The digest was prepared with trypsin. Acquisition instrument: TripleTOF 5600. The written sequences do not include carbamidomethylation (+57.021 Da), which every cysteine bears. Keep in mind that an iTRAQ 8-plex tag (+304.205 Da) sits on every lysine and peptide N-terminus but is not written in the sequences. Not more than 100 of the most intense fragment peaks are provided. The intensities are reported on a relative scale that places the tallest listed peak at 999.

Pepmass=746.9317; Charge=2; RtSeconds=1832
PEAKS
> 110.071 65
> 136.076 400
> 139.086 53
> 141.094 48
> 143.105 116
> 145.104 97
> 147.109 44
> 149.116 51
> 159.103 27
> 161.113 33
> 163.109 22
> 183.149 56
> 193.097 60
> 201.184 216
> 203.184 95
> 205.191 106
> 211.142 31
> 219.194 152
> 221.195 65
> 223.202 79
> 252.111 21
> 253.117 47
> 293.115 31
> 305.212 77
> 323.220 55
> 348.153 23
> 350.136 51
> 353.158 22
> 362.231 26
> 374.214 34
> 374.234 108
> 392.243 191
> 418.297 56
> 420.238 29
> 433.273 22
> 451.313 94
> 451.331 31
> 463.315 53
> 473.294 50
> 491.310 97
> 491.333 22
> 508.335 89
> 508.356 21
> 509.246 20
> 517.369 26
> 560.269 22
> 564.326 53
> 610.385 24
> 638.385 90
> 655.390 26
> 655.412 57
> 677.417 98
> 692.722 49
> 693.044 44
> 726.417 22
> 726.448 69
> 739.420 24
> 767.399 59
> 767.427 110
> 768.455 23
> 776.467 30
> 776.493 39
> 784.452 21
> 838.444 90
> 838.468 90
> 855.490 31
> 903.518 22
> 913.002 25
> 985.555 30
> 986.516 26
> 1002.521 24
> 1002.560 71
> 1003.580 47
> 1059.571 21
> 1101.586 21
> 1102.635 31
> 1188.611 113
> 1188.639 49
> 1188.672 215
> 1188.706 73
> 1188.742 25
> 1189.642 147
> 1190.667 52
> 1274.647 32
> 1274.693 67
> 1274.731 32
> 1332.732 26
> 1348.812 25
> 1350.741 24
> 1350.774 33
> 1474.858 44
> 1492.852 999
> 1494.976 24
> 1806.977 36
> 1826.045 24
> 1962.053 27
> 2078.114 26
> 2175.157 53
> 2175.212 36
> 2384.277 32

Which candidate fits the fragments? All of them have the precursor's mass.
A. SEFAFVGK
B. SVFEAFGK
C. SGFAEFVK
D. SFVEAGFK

The answer is B, SVFEAFGK.

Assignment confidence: firm
Annotation: 305.212: tag ion; 392.243: b1; 451.313: y1; 463.315: a2; 491.310: b2; 508.335: y2; 610.385: a3; 638.385: b3; 655.412: y3; 726.448: y4; 767.427: b4; 838.468: b5; 855.490: y5; 1002.560: y6